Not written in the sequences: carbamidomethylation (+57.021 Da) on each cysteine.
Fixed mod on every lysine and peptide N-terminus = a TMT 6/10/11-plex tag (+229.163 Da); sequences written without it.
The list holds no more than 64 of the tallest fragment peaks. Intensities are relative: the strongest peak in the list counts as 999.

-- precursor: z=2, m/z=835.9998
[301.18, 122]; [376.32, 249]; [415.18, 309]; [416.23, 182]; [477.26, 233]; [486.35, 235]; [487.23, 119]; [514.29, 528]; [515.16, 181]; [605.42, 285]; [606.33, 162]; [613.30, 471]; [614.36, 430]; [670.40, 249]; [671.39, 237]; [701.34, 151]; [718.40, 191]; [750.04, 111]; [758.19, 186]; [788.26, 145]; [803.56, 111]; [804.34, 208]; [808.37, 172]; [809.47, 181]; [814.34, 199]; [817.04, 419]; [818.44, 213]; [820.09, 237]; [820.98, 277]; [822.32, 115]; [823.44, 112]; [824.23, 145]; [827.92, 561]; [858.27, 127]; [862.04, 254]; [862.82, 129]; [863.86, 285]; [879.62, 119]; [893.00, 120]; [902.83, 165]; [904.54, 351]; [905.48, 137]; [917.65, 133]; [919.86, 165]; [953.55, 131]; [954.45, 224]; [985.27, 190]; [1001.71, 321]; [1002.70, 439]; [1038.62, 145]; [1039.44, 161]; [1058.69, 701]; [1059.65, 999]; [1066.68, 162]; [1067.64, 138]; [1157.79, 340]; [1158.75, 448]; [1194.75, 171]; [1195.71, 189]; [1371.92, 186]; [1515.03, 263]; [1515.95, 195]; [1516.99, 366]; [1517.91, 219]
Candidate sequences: {"ANVVGPWIQTK": "99%"}
Matched intensity: 40%
Bond coverage: 10 of 10
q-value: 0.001
Organism: Homo sapiens
Peptide ends: one end was not made by the enzyme
Residues whose order the peaks leave open: none
Assignments:
[301.18, 122] [b1]; [376.32, 249] [y1]; [415.18, 309] [b2]; [416.23, 182] [?]; [477.26, 233] [y2]; [486.35, 235] [a3]; [487.23, 119] [?]; [514.29, 528] [b3]; [515.16, 181] [b3+i]; [605.42, 285] [y3]; [606.33, 162] [?]; [613.30, 471] [b4]; [614.36, 430] [?]; [670.40, 249] [b5]; [671.39, 237] [?]; [701.34, 151] [y4-NH3]; [718.40, 191] [y4]; [750.04, 111] [?]; [758.19, 186] [?]; [788.26, 145] [?]; [803.56, 111] [?]; [804.34, 208] [?]; [808.37, 172] [?]; [809.47, 181] [?]; [814.34, 199] [?]; [817.04, 419] [?]; [818.44, 213] [?]; [820.09, 237] [?]; [820.98, 277] [?]; [822.32, 115] [?]; [823.44, 112] [?]; [824.23, 145] [?]; [827.92, 561] [precursor-NH3²⁺]; [858.27, 127] [?]; [862.04, 254] [?]; [862.82, 129] [?]; [863.86, 285] [?]; [879.62, 119] [?]; [893.00, 120] [?]; [902.83, 165] [?]; [904.54, 351] [y5]; [905.48, 137] [y5+i]; [917.65, 133] [?]; [919.86, 165] [?]; [953.55, 131] [b7]; [954.45, 224] [?]; [985.27, 190] [?]; [1001.71, 321] [y6]; [1002.70, 439] [?]; [1038.62, 145] [?]; [1039.44, 161] [?]; [1058.69, 701] [y7]; [1059.65, 999] [?]; [1066.68, 162] [b8]; [1067.64, 138] [b8+i]; [1157.79, 340] [y8]; [1158.75, 448] [?]; [1194.75, 171] [b9]; [1195.71, 189] [?]; [1371.92, 186] [?]; [1515.03, 263] [?]; [1515.95, 195] [?]; [1516.99, 366] [?]; [1517.91, 219] [?]

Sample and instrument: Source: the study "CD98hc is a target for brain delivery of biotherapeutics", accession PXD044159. Derived from Homo sapiens. The peptides come from proteins digested with trypsin. Precursors were fragmented using CID; instrument: Orbitrap Fusion. Expect fragment mass errors of up to 0.5 m/z.